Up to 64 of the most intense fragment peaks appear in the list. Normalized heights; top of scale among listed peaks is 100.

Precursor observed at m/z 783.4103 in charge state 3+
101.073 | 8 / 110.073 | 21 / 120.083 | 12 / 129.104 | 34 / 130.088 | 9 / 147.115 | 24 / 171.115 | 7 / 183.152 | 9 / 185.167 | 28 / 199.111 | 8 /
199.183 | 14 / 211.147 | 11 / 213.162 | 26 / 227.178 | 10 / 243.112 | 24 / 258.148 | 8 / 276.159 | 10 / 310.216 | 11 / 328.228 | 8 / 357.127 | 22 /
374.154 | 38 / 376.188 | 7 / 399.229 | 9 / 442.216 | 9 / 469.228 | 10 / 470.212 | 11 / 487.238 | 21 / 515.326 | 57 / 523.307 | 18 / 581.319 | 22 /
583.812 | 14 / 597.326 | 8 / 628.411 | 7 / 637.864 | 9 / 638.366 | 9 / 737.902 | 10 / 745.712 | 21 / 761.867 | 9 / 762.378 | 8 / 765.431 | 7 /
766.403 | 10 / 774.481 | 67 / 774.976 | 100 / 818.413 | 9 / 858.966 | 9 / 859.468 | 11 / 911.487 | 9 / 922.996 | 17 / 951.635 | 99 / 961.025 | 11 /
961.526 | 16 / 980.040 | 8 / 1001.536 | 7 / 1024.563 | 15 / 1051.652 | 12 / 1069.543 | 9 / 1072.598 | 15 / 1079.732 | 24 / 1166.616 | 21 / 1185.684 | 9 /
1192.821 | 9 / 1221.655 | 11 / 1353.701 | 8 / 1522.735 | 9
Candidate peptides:
1) LPTSSNLIGTSEFFDHLINDK, 0.85
2) other, 0.15
Modifications: none | Calculated mass: 2347.1696 Da | Taxon: Leuconostoc gelidum | Observed mass: 2347.209 Da | Specificity: one end was not made by the enzyme | Residues the ladder does not order: T3-S4, S5-L7, G9-I18, N19-D20
Peak assignments:
101.073 | 8 [none] / 110.073 | 21 [immonium H] / 120.083 | 12 [immonium F] / 129.104 | 34 [y1-18] / 130.088 | 9 [y1-17] / 147.115 | 24 [y1] / 171.115 | 7 [none] / 183.152 | 9 [a2] / 185.167 | 28 [none] / 199.111 | 8 [none] /
199.183 | 14 [none] / 211.147 | 11 [b2] / 213.162 | 26 [none] / 227.178 | 10 [none] / 243.112 | 24 [none] / 258.148 | 8 [none] / 276.159 | 10 [none] / 310.216 | 11 [none] / 328.228 | 8 [none] / 357.127 | 22 [none] /
374.154 | 38 [none] / 376.188 | 7 [y3] / 399.229 | 9 [b4] / 442.216 | 9 [none] / 469.228 | 10 [none] / 470.212 | 11 [none] / 487.238 | 21 [none] / 515.326 | 57 [none] / 523.307 | 18 [none] / 581.319 | 22 [none] /
583.812 | 14 [none] / 597.326 | 8 [none] / 628.411 | 7 [none] / 637.864 | 9 [none] / 638.366 | 9 [none] / 737.902 | 10 [none] / 745.712 | 21 [y20^3] / 761.867 | 9 [y13^2] / 762.378 | 8 [none] / 765.431 | 7 [none] /
766.403 | 10 [none] / 774.481 | 67 [none] / 774.976 | 100 [none] / 818.413 | 9 [y14^2] / 858.966 | 9 [none] / 859.468 | 11 [none] / 911.487 | 9 [none] / 922.996 | 17 [none] / 951.635 | 99 [none] / 961.025 | 11 [none] /
961.526 | 16 [none] / 980.040 | 8 [none] / 1001.536 | 7 [none] / 1024.563 | 15 [none] / 1051.652 | 12 [none] / 1069.543 | 9 [y19^2] / 1072.598 | 15 [none] / 1079.732 | 24 [none] / 1166.616 | 21 [none] / 1185.684 | 9 [none] /
1192.821 | 9 [none] / 1221.655 | 11 [none] / 1353.701 | 8 [none] / 1522.735 | 9 [y13]

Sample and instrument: The sample: material: bacterial cells; medium: meat simulation medium; time: exponential growth phase. Proteolysis was carried out with trypsin. Instrument = Q Exactive HF-X; fragmentation = HCD.